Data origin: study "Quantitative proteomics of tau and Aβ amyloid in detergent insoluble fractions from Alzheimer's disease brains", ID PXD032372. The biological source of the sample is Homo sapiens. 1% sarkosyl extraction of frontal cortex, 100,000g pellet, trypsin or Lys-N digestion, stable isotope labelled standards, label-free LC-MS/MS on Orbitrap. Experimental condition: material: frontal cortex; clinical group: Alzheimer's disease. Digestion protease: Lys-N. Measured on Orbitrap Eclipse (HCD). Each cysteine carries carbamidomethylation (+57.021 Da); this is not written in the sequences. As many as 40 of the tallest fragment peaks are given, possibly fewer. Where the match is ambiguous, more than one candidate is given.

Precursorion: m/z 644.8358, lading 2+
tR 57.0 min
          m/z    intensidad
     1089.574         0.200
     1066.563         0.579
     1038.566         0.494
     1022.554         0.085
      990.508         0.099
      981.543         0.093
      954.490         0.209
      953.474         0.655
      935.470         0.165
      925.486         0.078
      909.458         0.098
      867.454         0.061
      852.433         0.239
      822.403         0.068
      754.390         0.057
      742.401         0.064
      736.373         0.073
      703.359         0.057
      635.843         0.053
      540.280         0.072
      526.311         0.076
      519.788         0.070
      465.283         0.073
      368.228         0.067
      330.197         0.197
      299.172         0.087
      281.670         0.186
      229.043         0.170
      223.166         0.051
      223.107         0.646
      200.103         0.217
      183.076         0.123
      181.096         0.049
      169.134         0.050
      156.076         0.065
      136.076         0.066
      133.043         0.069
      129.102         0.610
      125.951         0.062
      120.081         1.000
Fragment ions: 120.081 immonium F, 953.474 b10, 223.107 y2, 1066.563 b11, 1038.566 a11, 852.433 b9, 200.103 b2, 1089.574 y11, 935.470 b10-18, 183.076 b2-17, 990.508 y10, 299.172 b3, 925.486 a10, 526.311 b5
Possible identities:
1. AQVARPGGDTIFG - 99%
Modifications: none
Chemical formula: C56H89N17O18
Mass error: -0.1 ppm
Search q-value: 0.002
Source protein: Adenosine 5'-monophosphoramidase HINT1 (HINT1, P49773)
Protein positions: 8-20
Taxon: Homo sapiens
Observed mass: 1287.657 Da
Termini: one end was not made by the enzyme
Order taken from the database: A1-Q2, A4-R5, P6-D9, F12-G13